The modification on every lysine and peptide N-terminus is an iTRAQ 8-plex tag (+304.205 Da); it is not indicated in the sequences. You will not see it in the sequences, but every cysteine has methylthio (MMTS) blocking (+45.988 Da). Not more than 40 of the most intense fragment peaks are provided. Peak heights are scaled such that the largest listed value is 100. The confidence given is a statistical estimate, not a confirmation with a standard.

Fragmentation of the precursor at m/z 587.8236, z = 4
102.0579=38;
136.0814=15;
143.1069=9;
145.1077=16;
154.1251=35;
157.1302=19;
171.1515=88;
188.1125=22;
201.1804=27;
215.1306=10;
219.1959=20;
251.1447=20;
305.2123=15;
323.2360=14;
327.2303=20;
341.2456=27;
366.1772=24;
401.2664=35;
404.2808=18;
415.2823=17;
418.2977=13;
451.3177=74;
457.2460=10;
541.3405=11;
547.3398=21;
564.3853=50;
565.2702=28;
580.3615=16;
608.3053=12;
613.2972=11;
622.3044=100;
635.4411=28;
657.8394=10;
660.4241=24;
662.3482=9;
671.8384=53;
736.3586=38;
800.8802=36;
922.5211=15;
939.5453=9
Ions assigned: y1 (451.3177), y3 (635.4411), b1 (404.2808), b2 (541.3405), b5²⁺ (457.2460), b8²⁺ (622.3044), b9²⁺ (671.8384), b10²⁺ (736.3586), b11²⁺ (800.8802), b8-H2O²⁺ (613.2972), tag ion (305.2123)
Candidate: VHGWETDNVEEIAIK (prob. 0.90) or VHGWETDNVEEIALK (prob. 0.10)
These differ only by I and L, which have the same mass.
Modifications: only the fixed ones
Monoisotopic mass: 2347.2633 Da
Matched intensity: 37%
Backbone bonds with an ion: 9 of 14
Precursor neutral mass: 2347.265 Da
Order taken from the database: G3-E5, T6-N8, A13-I14

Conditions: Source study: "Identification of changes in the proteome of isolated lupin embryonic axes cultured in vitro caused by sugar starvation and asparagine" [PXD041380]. Species listed for the study: Lupinus albus and Lupinus mutabilis. Sample details: material: embryonic axes; time: 96 h in vitro culture; medium: Heller medium. The peptides result from digestion with trypsin. The spectra were recorded on Q Exactive.